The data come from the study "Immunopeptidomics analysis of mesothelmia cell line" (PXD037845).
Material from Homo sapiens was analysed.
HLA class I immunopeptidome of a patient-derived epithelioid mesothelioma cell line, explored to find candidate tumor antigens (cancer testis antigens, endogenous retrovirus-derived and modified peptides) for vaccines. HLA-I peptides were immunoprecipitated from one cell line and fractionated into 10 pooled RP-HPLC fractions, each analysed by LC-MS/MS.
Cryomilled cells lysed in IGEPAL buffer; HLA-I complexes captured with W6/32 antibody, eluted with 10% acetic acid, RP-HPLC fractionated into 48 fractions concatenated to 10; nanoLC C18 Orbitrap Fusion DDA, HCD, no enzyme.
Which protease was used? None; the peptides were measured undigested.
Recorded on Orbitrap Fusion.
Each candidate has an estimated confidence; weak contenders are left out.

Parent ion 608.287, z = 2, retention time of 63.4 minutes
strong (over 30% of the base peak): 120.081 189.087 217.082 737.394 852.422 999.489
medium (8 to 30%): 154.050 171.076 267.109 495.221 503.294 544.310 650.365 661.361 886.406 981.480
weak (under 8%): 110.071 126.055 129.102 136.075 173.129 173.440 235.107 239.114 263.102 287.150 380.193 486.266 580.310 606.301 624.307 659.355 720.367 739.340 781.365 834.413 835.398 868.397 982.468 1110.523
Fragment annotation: 120.08 [Imm-F]; 189.09 [a2]; 217.08 [b2]; 235.11 [int(SF)]; 263.10 [int(FD)]; 486.27 [y4-NH3]; 503.29 [y4]; 650.37 [y5]; 720.37 [y6-NH3]; 737.39 [y6]; 834.41 [y7-H2O]; 835.40 [y7-NH3]; 852.42 [y7]; 981.48 [y8-H2O]; 982.47 [y8-NH3]; 999.49 [y8]; 1110.52 [y9-H2O]
Candidates:
* SEFDSFRQSL | 0.99
Mods: none
Molecular formula: C53H78N14O19
Monoisotopic mass: 1214.5568 Da
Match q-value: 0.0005
Species: Homo sapiens
Measured neutral mass: 1214.559 Da